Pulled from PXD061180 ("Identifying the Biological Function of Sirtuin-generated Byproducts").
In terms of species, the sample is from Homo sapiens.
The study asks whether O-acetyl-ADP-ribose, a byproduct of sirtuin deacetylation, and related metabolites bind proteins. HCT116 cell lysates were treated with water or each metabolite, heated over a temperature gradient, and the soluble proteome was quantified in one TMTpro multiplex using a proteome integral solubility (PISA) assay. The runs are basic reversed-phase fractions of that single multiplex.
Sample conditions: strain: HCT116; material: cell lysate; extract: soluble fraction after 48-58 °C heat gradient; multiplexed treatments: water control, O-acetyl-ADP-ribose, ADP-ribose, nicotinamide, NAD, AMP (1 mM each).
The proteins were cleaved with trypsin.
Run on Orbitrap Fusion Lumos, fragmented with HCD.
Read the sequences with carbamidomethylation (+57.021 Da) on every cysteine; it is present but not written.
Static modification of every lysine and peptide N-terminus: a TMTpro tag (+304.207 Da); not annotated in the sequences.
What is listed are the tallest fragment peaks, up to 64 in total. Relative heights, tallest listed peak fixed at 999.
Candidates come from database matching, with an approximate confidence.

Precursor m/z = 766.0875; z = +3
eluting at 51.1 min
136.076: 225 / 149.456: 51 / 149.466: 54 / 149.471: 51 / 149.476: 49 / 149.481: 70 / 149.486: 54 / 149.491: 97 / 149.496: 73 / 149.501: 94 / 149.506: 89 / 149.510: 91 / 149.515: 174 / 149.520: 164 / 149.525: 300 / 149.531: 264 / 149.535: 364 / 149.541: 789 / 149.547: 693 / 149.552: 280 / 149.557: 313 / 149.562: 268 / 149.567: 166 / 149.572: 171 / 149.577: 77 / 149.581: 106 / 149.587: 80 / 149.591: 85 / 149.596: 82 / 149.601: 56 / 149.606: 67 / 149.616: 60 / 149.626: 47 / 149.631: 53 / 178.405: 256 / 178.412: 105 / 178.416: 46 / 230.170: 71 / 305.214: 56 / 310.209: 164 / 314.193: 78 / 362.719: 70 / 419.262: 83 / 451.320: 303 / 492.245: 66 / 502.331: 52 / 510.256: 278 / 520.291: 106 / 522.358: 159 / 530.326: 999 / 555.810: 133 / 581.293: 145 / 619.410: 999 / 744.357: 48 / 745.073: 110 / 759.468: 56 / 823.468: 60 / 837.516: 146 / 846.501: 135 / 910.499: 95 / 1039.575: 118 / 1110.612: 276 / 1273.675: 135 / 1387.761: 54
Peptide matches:
1. PQPPLSDAYLSGM[+15.9949]PAK (firm, 99%)
Precursor mass error: -1.0 ppm | Species: Homo sapiens
What each peak is:
imm(Y): 136.076
whole tag: 305.214
y_3^2+: 310.209
y_1: 451.320
a_2: 502.331
int PPLSD: 510.256
y_2: 522.358
b_2: 530.326
int PPLSDA: 581.293
y_3: 619.410
y_5-64: 759.468
y_5: 823.468
b_5: 837.516
y_6-64: 846.501
y_6: 910.499
b_7: 1039.575
b_8: 1110.612
b_9: 1273.675